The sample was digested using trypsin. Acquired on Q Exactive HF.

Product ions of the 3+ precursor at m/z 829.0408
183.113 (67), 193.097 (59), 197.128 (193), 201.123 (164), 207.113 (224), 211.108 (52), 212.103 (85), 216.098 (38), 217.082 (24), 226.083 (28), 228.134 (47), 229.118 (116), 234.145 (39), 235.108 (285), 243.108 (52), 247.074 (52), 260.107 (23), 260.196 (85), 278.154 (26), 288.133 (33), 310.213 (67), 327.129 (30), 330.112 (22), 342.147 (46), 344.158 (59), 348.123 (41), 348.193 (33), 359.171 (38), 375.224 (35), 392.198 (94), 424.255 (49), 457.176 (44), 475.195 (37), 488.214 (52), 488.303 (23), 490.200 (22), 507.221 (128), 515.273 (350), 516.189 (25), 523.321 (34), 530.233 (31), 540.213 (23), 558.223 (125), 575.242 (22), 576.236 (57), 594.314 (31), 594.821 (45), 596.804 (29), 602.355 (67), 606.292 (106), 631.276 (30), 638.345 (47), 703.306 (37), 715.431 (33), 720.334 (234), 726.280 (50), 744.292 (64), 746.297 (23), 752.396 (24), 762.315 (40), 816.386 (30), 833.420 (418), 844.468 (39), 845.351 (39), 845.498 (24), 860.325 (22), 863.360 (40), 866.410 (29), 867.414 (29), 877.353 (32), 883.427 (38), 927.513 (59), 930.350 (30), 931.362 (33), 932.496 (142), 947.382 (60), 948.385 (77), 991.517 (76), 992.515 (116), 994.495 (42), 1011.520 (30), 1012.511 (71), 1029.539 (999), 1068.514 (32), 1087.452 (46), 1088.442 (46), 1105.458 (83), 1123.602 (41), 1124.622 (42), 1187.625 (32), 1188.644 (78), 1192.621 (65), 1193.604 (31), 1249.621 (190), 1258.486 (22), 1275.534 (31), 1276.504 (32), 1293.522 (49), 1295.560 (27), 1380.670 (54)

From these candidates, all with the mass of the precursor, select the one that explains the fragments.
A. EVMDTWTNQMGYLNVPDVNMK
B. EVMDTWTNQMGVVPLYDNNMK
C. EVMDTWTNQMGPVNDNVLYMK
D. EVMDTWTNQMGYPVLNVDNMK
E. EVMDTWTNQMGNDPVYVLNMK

The answer is D.

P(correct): 0.99
Peak annotations:
y9 1029.54
y7 833.42
y9²⁺ 515.27
y6 720.33
int PV 197.13
y11 1249.62
a2 201.12
y8 932.50
y4 507.22
b5-H2O 558.22
b2 229.12
y5 606.29
y3 392.20
b9 1105.46
y9-NH3 1012.51
int PVL 310.21
y10 1192.62
b6-H2O 744.29
int TNQ 344.16
b5 576.24
y12 1380.67
b2-H2O 211.11
int MD 247.07
int NQ 243.11
int PVLN 424.26
b11 1293.52
int LN 228.13
b3-H2O 342.15
b9-NH3 1088.44
b9-H2O 1087.45
b4-H2O 457.18
int MDT 348.12
b7 863.36
b6 762.32
b7-H2O 845.35
int TN 216.10
b4 475.20
y6-NH3 703.31
int PVLNV 523.32
int TW 288.13
b11-NH3 1276.50
b11-H2O 1275.53
int WTNQ 530.23
y9-H2O 1011.52
y7-NH3 816.39
y10²⁺ 596.80
y2 278.15
int DT 217.08
int QM 260.11
y4-NH3 490.20
int MDT-H2O 330.11